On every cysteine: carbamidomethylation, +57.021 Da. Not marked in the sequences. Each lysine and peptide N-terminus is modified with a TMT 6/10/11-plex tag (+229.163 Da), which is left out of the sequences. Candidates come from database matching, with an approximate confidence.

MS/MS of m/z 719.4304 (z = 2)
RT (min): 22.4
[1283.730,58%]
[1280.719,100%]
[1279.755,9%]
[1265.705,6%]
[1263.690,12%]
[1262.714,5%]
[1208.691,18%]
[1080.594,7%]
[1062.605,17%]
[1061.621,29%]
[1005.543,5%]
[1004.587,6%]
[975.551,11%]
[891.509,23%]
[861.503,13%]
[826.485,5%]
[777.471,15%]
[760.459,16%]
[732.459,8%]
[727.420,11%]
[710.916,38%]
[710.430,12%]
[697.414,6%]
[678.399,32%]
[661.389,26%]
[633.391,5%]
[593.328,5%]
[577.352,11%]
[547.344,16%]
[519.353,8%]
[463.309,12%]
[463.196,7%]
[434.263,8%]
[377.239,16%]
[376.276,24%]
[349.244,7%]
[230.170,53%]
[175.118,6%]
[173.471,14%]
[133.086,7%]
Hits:
- FGLNVTNSK: very strong, 99%
Mods: only the fixed ones
Elemental formula: C59[13C]8H110N14[15N]2O18
Intensity explained: 57%
Bond coverage: 8 of 8
Residues whose order the peaks leave open: none
Identified fragments:
[1283.730,58%] [n/a]
[1280.719,100%] [n/a]
[1279.755,9%] [n/a]
[1265.705,6%] [n/a]
[1263.690,12%] [n/a]
[1262.714,5%] [n/a]
[1208.691,18%] [n/a]
[1080.594,7%] [n/a]
[1062.605,17%] [n/a]
[1061.621,29%] [y8]
[1005.543,5%] [n/a]
[1004.587,6%] [y7]
[975.551,11%] [b7]
[891.509,23%] [y6]
[861.503,13%] [b6]
[826.485,5%] [n/a]
[777.471,15%] [y5]
[760.459,16%] [b5]
[732.459,8%] [a5]
[727.420,11%] [n/a]
[710.916,38%] [prec-NH3^2]
[710.430,12%] [prec-H2O^2]
[697.414,6%] [n/a]
[678.399,32%] [y4]
[661.389,26%] [b4]
[633.391,5%] [a4]
[593.328,5%] [n/a]
[577.352,11%] [y3]
[547.344,16%] [b3]
[519.353,8%] [a3]
[463.309,12%] [y2]
[463.196,7%] [n/a]
[434.263,8%] [b2]
[377.239,16%] [b1]
[376.276,24%] [y1]
[349.244,7%] [a1]
[230.170,53%] [whole tag]
[175.118,6%] [n/a]
[173.471,14%] [n/a]
[133.086,7%] [n/a]

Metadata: Organism(s): Chlamydomonas reinhardtii. Sample details: material: extracellular vesicles from culture medium. Digest: trypsin. The measurements used Orbitrap Fusion as the mass spectrometer and HCD for fragmentation.